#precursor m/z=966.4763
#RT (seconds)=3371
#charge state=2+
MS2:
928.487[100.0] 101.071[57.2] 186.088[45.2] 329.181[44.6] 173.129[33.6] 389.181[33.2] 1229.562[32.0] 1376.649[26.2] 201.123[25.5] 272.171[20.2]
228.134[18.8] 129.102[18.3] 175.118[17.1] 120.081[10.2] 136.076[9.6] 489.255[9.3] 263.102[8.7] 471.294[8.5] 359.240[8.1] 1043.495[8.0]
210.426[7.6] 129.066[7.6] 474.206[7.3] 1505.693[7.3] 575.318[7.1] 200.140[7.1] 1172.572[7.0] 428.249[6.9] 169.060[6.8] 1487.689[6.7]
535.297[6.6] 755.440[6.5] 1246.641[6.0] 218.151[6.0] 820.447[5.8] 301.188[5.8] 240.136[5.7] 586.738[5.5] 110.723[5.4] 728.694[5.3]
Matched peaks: y1 at 175.118; y3 at 359.240; y5 at 575.318; y8 at 928.487; y9 at 1043.495; y10 at 1172.572; y12 at 1376.649; b2 at 201.123; b3 at 329.181; b4 at 428.249; b11 at 1229.562; y13-NH3 at 1487.689; a2 at 173.129; a3 at 301.188; QV-CO internal at 200.140; QV internal at 228.134; immonium Q at 101.071; immonium F at 120.081
Leading candidate: SLQVQFGEDPQQSELAR (confidence 99%)
Precursor error: -0.2 ppm
Matched intensity: 64%
Cleavages seen: 11 of 16
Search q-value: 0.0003
Protein's organism: Phaeodactylum tricornutum
Neutral mass: 1930.938 Da
Order taken from the database: S1-L2, F6-G7, P10-Q11, S13-E14, L15-A16

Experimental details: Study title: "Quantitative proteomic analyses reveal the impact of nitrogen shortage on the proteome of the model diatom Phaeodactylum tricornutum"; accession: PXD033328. Sample origin: Phaeodactylum tricornutum. The sample: strain: Pt1 CCMP2561; material: cells; time: 7 days. The protease used was trypsin. The instrument in this experiment was Q Exactive HF; ions were fragmented by HCD.